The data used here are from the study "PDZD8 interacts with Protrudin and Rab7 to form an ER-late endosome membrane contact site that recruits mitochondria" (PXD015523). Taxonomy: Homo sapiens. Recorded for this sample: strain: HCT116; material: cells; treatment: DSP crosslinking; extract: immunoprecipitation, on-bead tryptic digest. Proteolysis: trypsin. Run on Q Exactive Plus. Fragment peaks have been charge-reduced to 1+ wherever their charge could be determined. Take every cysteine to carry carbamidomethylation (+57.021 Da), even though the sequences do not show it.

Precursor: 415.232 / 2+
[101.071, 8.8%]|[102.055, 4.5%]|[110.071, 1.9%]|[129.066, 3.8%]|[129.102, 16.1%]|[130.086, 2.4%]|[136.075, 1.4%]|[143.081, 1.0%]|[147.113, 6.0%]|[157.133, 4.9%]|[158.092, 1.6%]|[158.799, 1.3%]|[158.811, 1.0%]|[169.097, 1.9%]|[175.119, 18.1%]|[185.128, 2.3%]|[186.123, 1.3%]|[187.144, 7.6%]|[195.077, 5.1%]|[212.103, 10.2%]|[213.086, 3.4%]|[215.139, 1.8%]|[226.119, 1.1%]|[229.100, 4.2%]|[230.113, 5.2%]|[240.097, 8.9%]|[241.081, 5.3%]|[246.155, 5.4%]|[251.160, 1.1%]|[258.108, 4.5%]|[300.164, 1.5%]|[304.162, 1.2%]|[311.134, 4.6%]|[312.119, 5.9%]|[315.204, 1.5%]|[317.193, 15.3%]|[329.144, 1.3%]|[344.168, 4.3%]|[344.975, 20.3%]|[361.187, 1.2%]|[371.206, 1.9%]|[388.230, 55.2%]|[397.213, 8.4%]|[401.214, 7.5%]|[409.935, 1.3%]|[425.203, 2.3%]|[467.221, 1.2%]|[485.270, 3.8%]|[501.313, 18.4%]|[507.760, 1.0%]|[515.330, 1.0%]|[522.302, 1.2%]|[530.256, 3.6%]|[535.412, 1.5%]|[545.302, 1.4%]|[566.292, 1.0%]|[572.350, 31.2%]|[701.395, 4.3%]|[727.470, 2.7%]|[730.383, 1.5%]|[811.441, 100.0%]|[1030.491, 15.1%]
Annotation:
- a1, 101.071
- E immonium, 102.055
- int. AA, 143.081
- int. AL-28, 157.133
- y1-17, 158.092
- y1, 175.119
- int. AL, 185.128
- a2, 230.113
- b2-18, 240.097
- b2-17, 241.081
- y2, 246.155
- y5^2, 251.160
- b2, 258.108
- y3-17, 300.164
- b3-18, 311.134
- b3-17, 312.119
- y3, 317.193
- b3, 329.144
- y4-17, 371.206
- y4, 388.230
- b4-17, 425.203
- y5, 501.313
- b6-18, 566.292
- y6, 572.350
- y7, 701.395
Ranked matches:
1. QEALAAAR (0.99)
Molecular formula: C34H60N12O12
Calculated mass: 828.4454 Da
Matched intensity: 46%
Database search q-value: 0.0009
From protein: Selenoprotein S (SELENOS, Q9BQE4)
Residues: 79-86
Residues whose order the peaks leave open: none